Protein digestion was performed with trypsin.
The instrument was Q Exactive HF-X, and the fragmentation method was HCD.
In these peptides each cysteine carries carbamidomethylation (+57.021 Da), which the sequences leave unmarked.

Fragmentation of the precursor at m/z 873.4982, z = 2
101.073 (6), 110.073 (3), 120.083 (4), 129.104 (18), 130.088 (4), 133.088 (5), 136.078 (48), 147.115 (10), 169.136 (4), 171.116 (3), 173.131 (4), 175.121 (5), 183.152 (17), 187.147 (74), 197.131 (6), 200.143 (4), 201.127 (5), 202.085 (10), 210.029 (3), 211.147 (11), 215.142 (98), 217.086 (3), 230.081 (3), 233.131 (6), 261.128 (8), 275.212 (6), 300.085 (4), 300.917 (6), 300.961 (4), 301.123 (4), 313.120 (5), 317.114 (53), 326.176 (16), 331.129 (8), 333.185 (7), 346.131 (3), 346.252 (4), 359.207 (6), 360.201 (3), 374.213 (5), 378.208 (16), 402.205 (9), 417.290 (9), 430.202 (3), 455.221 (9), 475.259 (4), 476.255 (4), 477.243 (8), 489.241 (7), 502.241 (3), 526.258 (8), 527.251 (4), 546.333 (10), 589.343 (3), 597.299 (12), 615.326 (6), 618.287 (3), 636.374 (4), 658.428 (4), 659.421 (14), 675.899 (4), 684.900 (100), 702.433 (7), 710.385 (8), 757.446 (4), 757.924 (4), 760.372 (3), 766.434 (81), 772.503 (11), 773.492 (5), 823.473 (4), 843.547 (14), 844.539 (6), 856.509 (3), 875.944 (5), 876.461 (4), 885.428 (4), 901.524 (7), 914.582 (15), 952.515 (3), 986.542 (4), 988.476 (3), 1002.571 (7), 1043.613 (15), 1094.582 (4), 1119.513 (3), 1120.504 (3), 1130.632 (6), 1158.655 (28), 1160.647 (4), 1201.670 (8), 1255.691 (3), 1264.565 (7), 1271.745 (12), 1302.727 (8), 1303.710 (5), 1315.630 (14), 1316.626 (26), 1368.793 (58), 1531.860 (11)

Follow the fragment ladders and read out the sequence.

The precursor's neutral mass is 1744.982 Da, given m/z 873.4982 and charge 2+.

y ladder from the C-terminus, baseline water + proton = 19.018:
y1 147.115: +128.097 = K
y2 275.212: +128.097 = K
y3 346.252: +71.040 = A
y4 417.290: +71.038 = A
y5 546.333: +129.043 = E
y6 659.421: +113.088 = L/I
y7 772.503: +113.082 = L/I
y8 843.547: +71.044 = A
y9 914.582: +71.035 = A
y11 1158.655: +244.073 = a gap that may be D + E, or M(+15.99) + P (this step gives no order)
y12 1271.745: +113.090 = L/I
y13 1368.793: +97.048 = P
y14 1531.860: +163.067 = Y
The whole peptide (MH+) lies 214.13 above the last y ion, matching a gap that may be L/I + T (this step gives no order)

b-ion ladder, read starting at the N-terminus, from a single proton (1.007):
b2 215.142: +214.135 = a gap that may be L/I + T (this step gives no order)
b3 378.208: +163.066 = Y
b4 475.259: +97.051 = P

That gives <214.135>YPL<244.073>AALLEAAKK; these steps do not settle the rest. L = Leu or Ile.

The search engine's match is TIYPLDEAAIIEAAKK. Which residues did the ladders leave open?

The gap of 214.135 is TI, calculated 214.132.
The gap of 244.073 is DE, calculated 244.070.
The whole peptide comes to 1744.961 Da, against 1744.982 measured.

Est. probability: 0.99
What each peak is: [(684.900, "y13++"), (215.142, "b2+"), (766.434, "y14++"), (187.147, "a2+"), (1368.793, "y13+"), (136.078, "imm Y"), (1158.655, "y11+"), (129.104, "y1-H2O+"), (183.152, "int(PL-CO)"), (326.176, "int(PLD)"), (378.208, "b3+"), (914.582, "y9+"), (659.421, "y6+"), (843.547, "y8+"), (1271.745, "y12+"), (597.299, "int(PLDEAA)"), (211.147, "int(PL)"), (772.503, "y7+"), (1531.860, "y14+"), (546.333, "y5+"), (147.115, "y1+"), (455.221, "int(PLDE)"), (417.290, "y4+"), (261.128, "int(YP)"), (526.258, "int(PLDEA)"), (489.241, "int(YPLD)"), (275.212, "y2+"), (197.131, "b2-H2O+"), (233.131, "int(YP-CO)"), (374.213, "int(IYP)"), (346.252, "y3+"), (757.924, "y14-NH3++"), (200.143, "int(AK)"), (636.374, "y12++"), (475.259, "b4+"), (130.088, "y1-NH3+"), (675.899, "y13-H2O++"), (360.201, "b3-H2O+")]